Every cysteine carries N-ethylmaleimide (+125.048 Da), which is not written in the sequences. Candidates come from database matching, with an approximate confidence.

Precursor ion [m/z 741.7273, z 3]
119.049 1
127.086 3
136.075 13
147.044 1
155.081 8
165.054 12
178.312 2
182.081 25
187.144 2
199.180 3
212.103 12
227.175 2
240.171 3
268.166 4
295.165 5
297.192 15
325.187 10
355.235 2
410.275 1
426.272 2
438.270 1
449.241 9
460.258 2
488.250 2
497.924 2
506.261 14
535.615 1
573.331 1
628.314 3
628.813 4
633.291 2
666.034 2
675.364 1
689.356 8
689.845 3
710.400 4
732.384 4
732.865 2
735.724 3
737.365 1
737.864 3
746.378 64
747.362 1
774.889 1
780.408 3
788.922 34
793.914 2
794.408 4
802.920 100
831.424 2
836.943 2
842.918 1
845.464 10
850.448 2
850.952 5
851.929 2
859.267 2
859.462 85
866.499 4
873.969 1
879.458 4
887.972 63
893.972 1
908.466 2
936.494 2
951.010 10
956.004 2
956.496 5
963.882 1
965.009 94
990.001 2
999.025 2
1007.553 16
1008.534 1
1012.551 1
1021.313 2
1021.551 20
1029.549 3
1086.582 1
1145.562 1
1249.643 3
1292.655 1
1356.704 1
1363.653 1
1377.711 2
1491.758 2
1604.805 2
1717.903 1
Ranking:
1. LLQAFHRYGYQNLIGPGLY | 0.99
Calculated monoisotopic mass: 2222.1637 Da; Bonds covered: 15 of 18; Source protein: 5-methyltetrahydropteroyltriglutamate--homocysteine S-methyltransferase (AAT19DRAFT_9825, A0A2T0A131); Organism: Rhodotorula toruloides; Termini: one end was not made by the enzyme
Interpreted peaks:
- 182.081: y1
- 295.165: y2
- 449.241: y4
- 506.261: y5
- 227.175: b2
- 355.235: b3
- 426.272: b4
- 710.400: b6
- 866.499: b7
- 1086.582: b9
- 1249.643: b10
- 1377.711: b11
- 689.356: b11++
- 1491.758: b12
- 746.378: b12++
- 802.920: b13++
- 1717.903: b14
- 859.462: b14++
- 887.972: b15++
- 936.494: b16++
- 965.009: b17++
- 1021.551: b18++
- 737.365: b12-H2O++
- 737.864: b12-NH3++
- 793.914: b13-H2O++
- 794.408: b13-NH3++
- 850.448: b14-H2O++
- 850.952: b14-NH3++
- 879.458: b15-NH3++
- 956.004: b17-H2O++
- 956.496: b17-NH3++
- 199.180: a2
- 735.724: parent-H2O+++
- 127.086: internal GP-CO
- 155.081: internal GP
- 212.103: internal GPG
- 268.166: internal IGP
- 325.187: internal IGPG
- 460.258: internal LQAF
- 136.075: imm(Y)

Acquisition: The study's record names Yarrowia lipolytica and Rhodotorula toruloides. Conditions of this sample: strain: IFO0880; material: cells; method: label-free data-dependent acquisition, Orbitrap Fusion Lumos. Cleavage enzyme: trypsin. Fragmentation type: HCD.